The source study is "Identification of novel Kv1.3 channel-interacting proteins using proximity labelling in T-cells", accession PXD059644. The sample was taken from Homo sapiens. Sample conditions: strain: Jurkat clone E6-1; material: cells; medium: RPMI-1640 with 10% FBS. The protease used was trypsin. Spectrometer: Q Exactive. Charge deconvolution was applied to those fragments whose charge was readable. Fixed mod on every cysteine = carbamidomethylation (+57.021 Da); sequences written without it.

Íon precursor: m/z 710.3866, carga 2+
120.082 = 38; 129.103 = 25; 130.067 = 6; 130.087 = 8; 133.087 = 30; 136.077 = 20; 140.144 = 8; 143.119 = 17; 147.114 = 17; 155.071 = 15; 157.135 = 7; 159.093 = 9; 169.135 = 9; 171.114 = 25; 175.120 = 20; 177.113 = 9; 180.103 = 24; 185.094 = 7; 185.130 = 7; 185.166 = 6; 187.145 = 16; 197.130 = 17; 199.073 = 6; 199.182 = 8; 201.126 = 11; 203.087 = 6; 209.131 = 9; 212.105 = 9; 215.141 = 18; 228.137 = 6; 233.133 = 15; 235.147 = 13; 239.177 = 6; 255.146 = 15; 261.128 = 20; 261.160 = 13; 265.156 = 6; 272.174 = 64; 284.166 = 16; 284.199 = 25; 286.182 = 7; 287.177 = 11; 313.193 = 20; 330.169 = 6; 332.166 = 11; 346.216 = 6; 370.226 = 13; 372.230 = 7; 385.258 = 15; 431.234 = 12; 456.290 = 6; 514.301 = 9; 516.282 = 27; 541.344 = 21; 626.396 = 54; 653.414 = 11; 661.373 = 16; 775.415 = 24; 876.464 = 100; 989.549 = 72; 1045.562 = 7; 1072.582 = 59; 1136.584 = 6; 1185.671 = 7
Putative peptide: VAIM(ox)ITNFELPR
Posterior probability: 0.99
Next best: none found
Modifications: oxidation on M4; Elemental formula: C64H106N16O18S; Calculated monoisotopic mass: 1418.7592 Da; Precursor error: -0.4 ppm; Share of listed intensity explained: 56%; Protein match: Anoctamin-6 (ANO6, Q4KMQ2); Species: Homo sapiens
Peak annotations:
120.082,imm. F
143.119,a2
157.135,internal-AI-CO
171.114,b2
175.120,y1
185.130,internal-AI
187.145,internal-IT-CO
197.130,internal-IT-H2O
215.141,internal-IT
233.133,internal-IM(ox)-CO
255.146,y2-NH3
261.128,internal-IM(ox)
272.174,y2
284.199,b3
332.166,internal-AIM(ox)
385.258,y3
431.234,b4
514.301,y4
661.373,y5
775.415,y6
876.464,y7
989.549,y8
1072.582,y9-CH4SO
1136.584,y9
1185.671,y10-CH4SO